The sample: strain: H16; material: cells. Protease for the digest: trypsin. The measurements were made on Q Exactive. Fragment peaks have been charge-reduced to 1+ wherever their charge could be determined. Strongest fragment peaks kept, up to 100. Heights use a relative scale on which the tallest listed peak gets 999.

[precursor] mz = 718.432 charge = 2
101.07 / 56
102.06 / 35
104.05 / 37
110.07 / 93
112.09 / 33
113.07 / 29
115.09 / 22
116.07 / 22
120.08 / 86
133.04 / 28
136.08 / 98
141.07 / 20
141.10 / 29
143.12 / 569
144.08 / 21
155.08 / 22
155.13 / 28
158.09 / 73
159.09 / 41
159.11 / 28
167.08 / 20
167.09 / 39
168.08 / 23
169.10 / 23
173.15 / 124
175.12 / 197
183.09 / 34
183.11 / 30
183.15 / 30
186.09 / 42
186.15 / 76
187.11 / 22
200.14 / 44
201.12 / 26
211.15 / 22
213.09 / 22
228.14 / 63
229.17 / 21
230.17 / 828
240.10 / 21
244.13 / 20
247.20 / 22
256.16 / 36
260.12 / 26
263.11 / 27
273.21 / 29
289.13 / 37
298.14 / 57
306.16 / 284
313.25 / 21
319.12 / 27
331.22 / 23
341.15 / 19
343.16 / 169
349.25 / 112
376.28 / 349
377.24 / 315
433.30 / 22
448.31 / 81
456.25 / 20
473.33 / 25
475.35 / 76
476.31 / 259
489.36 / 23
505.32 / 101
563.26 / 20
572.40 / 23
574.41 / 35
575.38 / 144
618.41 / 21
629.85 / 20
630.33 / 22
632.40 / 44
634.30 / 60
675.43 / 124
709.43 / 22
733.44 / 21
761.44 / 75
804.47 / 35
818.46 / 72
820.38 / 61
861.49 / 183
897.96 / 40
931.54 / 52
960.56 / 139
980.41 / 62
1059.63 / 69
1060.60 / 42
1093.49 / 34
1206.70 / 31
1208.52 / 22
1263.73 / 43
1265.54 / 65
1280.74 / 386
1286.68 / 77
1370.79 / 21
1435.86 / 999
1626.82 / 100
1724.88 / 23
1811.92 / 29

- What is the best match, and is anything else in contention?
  {"[+229.1629]-FVVGEGIEK[+229.1629]": "near certain, 99%"}

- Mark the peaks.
  102.06 -> imm(E), 120.08 -> imm(F), 230.17 -> tag ion, 256.16 -> internal-VVG, 343.16 -> internal-VGEG, 349.25 -> a1, 376.28 -> y1, 377.24 -> b1, 448.31 -> a2, 476.31 -> b2, 505.32 -> y2, 575.38 -> b3, 618.41 -> y3, 632.40 -> b4, 675.43 -> y4, 709.43 -> p-H2O++, 733.44 -> a5, 761.44 -> b5, 804.47 -> y5, 818.46 -> b6, 861.49 -> y6, 931.54 -> b7, 960.56 -> y7, 1059.63 -> y8, 1060.60 -> b8, 1435.86 -> p

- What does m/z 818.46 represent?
  m/z 818.46 is identified as b6, representing the first 6 residues (FVVGEG), charge 1+.

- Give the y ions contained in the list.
  y1, y2, y3, y4, y5, y6, y7 and y8.

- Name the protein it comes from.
  Elongation factor Ts (tsf, Q0KA17), residues 265 to 273.

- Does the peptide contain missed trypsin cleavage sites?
  None were missed.